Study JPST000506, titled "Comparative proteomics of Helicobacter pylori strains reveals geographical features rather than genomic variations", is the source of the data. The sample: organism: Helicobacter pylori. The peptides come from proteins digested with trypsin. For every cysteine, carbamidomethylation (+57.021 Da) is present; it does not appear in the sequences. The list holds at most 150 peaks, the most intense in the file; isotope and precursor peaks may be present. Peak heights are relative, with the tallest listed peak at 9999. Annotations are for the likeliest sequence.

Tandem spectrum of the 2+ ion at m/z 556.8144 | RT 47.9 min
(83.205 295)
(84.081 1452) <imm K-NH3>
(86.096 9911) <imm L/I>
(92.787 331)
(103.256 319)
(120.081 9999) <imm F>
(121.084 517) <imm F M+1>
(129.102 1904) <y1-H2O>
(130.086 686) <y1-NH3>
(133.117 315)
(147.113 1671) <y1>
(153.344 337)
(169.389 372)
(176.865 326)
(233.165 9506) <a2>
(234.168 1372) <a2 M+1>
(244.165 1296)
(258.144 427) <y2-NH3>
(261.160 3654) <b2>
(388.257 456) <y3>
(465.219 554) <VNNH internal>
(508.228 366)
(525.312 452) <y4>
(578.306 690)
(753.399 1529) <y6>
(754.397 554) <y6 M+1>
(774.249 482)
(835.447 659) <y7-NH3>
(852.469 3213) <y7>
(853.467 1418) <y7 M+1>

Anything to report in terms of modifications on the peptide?
None.

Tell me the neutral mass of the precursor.
It is 1111.614 Da, since (m/z − 1.00728) × 2 gives that value.

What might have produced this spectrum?
FIVNNHLQK, 99%

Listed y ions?
y1, y3, y4, y6 and y7.

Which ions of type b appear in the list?
b2.

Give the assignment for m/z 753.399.
Peak m/z 753.399 -> y6: the last 6 residues (NNHLQK), charge 1+.

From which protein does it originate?
Transcription termination/antitermination protein NusA (nusA, P55977, Helicobacter pylori), residues 321 to 329.